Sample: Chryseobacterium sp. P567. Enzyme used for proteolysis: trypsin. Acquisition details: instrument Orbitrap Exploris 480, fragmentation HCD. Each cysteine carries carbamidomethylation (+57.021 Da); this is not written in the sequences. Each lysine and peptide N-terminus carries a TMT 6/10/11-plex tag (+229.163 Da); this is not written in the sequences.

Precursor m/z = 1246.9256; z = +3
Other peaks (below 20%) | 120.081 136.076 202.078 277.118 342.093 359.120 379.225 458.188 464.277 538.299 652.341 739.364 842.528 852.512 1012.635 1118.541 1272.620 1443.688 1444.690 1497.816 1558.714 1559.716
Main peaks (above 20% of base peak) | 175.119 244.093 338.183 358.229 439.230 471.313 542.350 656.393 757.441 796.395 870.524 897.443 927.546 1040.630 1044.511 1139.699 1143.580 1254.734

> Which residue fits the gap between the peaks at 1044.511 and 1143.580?
They sit 99.069 apart, and that matches valine (V) (residue mass 99.068).

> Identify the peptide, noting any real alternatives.
1. QLANTLGIVDQDFEYDEDGNEVFTGSNVTYR: 99%

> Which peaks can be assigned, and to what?
175.119: y1, 338.183: y2, 439.230: y3, 538.299: y4, 652.341: y5, 796.395: y7, 897.443: y8, 1044.511: y9, 1143.580: y10, 1272.620: y11, 1443.688: y13, 1558.714: y14, 358.229: b1, 471.313: b2, 542.350: b3, 656.393: b4, 757.441: b5, 870.524: b6, 927.546: b7, 1040.630: b8, 1139.699: b9, 1254.734: b10, 1497.816: b12, 852.512: b6-H2O, 842.528: a6, 1012.635: a8, 244.093: int(DQ), 277.118: int(FE), 359.120: int(DQD), 458.188: int(VDQD), 120.081: immonium F, 136.076: immonium Y, 1444.690: y13 isotope, 1559.716: y14 isotope

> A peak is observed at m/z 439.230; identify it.
m/z 439.230 is labelled y3, which refers to the last 3 residues (TYR), charge 1+.

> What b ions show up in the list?
b1, b2, b3, b4, b5, b6, b7, b8, b9, b10 and b12.